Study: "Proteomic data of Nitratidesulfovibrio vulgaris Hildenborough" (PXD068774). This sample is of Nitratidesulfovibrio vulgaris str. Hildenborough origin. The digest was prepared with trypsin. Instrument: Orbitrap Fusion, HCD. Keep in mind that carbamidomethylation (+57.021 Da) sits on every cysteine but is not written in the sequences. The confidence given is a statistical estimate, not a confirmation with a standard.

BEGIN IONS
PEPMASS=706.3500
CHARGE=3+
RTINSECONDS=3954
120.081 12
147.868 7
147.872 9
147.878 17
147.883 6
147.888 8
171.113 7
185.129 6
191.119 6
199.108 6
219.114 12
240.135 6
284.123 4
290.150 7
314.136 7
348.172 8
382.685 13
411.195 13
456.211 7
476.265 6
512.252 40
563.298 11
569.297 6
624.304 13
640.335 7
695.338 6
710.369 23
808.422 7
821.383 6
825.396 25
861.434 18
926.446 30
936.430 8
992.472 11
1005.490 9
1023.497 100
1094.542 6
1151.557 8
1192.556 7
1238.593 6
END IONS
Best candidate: LAPEGTAPAASGAPTDFSGMIR - 99%
Modified residues: none
Molecular formula: C91H145N25O31S
Precursor error: +1.1 ppm
Share of listed intensity explained: 47%
Species: Nitratidesulfovibrio vulgaris
Residues the ladder does not order: L1-A2, P3-T6, P8-A9, G12-A13, G19-R22
Fragment annotation: 512.252 y9++ | 926.446 y8 | 825.396 y7 | 710.369 y6 | 120.081 immonium F | 563.298 y5 | 1005.490 b12-H2O | 1151.557 y11 | 456.211 int PEGTA | 640.335 b7 | 314.136 int PTD | 808.422 b9 | 171.113 int PT-CO | 476.265 y4 | 569.297 b6 | 199.108 int PT | 1094.542 b13 | 185.129 b2 | 1238.593 y12 | 240.135 int APA | 284.123 int PEG